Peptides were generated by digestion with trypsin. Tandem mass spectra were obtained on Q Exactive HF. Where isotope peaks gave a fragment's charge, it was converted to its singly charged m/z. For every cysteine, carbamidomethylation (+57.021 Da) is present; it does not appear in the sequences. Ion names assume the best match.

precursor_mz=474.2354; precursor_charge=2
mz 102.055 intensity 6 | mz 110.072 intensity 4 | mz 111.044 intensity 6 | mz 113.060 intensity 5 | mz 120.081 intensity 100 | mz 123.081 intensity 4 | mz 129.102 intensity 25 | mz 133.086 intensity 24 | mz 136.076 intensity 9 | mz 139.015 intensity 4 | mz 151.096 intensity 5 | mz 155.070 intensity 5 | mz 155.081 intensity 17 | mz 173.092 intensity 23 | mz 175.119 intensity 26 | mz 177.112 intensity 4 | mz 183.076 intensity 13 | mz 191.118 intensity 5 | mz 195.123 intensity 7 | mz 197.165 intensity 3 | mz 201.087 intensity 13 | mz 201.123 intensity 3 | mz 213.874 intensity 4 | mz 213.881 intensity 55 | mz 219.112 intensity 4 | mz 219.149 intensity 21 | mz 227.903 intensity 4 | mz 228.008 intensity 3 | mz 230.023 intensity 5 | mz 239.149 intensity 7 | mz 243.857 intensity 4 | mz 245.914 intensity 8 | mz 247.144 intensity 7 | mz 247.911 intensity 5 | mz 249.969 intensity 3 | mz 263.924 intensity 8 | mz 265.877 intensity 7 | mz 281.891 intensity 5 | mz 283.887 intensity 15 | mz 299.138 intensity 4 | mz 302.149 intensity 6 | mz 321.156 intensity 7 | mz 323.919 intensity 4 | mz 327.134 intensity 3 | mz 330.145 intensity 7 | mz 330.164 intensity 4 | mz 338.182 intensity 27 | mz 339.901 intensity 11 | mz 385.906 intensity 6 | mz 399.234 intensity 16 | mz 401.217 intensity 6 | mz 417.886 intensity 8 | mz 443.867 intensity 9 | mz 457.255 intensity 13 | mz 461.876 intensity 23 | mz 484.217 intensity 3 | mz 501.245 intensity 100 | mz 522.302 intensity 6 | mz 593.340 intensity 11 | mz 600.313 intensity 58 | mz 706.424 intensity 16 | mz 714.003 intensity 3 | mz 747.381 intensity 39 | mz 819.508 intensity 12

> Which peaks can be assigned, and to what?
120.081	imm. F
501.245	y3
600.313	y4
747.381	y5
338.182	y2
175.119	y1
173.092	a2
219.149	FV-CO internal
201.087	b2
183.076	b2-H2O
136.076	imm. Y
330.145	b3-H2O
247.144	FV internal
321.156	y2-NH3
102.055	a1
191.118	AF-CO internal
219.112	AF internal
299.138	YY-CO internal
327.134	YY internal
484.217	y3-NH3

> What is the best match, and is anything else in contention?
EAFVYYR (99%)

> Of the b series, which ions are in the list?
b2.

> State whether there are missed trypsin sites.
There are none.

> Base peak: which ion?
The signal at m/z 120.081 corresponds to imm. F, namely the immonium ion of phenylalanine.